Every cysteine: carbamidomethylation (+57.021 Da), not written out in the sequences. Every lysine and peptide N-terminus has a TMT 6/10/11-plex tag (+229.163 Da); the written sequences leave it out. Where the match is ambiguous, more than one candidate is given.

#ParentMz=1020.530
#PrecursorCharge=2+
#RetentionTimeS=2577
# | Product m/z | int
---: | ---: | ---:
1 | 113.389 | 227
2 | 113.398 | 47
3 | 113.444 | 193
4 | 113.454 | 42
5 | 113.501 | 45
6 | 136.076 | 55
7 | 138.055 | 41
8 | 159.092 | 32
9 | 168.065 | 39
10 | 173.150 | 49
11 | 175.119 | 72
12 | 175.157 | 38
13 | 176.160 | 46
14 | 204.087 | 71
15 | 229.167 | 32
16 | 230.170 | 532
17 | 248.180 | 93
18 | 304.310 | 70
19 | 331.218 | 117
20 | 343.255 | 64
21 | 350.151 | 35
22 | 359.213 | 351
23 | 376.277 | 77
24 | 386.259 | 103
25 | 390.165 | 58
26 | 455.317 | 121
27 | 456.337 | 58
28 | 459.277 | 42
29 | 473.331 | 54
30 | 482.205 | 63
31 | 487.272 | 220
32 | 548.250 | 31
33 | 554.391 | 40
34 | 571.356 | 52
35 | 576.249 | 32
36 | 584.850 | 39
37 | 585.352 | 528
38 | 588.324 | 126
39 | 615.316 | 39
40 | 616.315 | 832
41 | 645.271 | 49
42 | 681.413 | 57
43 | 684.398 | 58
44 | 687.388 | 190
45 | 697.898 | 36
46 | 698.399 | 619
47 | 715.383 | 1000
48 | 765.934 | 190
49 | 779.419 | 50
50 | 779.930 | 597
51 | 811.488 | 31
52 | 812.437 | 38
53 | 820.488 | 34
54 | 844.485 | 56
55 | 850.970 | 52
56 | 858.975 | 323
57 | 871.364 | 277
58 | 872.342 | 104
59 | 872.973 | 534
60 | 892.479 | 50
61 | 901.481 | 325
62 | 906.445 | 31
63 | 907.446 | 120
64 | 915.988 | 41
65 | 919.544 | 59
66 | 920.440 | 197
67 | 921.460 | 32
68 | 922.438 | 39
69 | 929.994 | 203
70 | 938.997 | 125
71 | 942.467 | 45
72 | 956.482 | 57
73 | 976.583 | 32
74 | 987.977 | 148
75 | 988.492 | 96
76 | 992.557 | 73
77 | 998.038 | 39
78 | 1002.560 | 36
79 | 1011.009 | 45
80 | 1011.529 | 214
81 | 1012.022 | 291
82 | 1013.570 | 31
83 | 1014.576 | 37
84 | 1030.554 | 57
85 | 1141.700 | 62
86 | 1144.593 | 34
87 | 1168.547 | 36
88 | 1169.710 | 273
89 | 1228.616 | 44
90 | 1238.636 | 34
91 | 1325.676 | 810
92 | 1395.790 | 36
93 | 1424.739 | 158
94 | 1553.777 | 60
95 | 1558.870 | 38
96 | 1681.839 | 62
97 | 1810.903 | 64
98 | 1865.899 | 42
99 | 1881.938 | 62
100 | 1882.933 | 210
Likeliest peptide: EQEVPKPEYWGGY
Confidence: almost certain
Other contenders: none
Mods: only the fixed ones
Theoretical neutral mass: 2039.0406 Da
Protein's organism: Rattus norvegicus
Residues whose order the peaks leave open: P7-E8
Annotation:
imm. Y	136.08
imm. W	159.09
intact tag	230.17
a1	331.22
internal YW	350.15
b1	359.21
internal PEY	390.17
internal PK	455.32
a2	459.28
y4	482.21
b2	487.27
internal VPK	554.39
internal PEYW	576.25
b6^2	585.35
a3	588.32
b3	616.32
y5	645.27
internal PKPE	681.41
a4	687.39
b8^2	698.40
b4	715.38
b9^2	779.93
b5	812.44
y7	871.36
b10^2	872.97
b11-18^2	892.48
b11^2	901.48
b12^2	929.99
p-18^2	1011.53
p-17^2	1012.02
internal PKPEYW	1030.55
y8	1228.62
y9	1325.68
b8	1395.79
y10	1424.74
y11	1553.78
y12	1681.84

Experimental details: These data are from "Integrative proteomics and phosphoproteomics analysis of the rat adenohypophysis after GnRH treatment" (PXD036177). This sample is of Rattus norvegicus origin. Experimental condition: material: adenohypophysis; multiplexed conditions: negative control and GnRH (gonadorelin) treated. The digesting enzyme was trypsin. Measured on Q Exactive HF (HCD).